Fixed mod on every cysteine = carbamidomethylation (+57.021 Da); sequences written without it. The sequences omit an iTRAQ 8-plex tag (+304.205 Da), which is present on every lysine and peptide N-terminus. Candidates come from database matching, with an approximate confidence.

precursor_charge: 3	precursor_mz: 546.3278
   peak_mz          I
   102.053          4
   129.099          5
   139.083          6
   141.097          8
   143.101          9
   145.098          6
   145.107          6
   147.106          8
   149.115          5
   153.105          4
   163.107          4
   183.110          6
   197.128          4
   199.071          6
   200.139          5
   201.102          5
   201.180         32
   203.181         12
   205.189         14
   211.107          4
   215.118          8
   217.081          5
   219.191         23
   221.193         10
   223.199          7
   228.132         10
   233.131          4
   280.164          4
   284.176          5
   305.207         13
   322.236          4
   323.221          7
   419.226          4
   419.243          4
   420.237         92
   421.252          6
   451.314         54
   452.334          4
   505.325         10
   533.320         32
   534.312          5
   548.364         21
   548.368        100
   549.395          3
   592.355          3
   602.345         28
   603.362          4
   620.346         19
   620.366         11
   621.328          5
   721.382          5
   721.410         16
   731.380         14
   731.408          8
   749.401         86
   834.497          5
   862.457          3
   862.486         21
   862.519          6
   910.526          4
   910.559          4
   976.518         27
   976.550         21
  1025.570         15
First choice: DISELNLPK, near certain
Chemical formula: C59[13C]14H125N17[15N]2O22 | Monoisotopic mass: 1635.9657 Da | Cleavages seen: 7 of 8 | Neutral mass: 1635.962 Da | Residues whose order the peaks leave open: L5-N6
Ion assignments: 548.37 y2 | 420.24 b1 | 749.40 b4 | 451.31 y1 | 533.32 b2 | 602.35 b3-18 | 976.52 b6 | 620.35 b3 | 731.38 b4-18 | 228.13 int. LN | 505.33 a2 | 199.07 int. SE-18 | 217.08 int. SE | 200.14 int. LN-28 | 592.36 a3

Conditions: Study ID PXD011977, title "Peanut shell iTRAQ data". The sample was sourced from Arachis hypogaea. Experimental condition: run type: fraction series; material: shell; extract: high-pH reversed-phase peptide fraction; itraq channels: mixed treatment conditions. The protease used was trypsin. Run on TripleTOF 5600.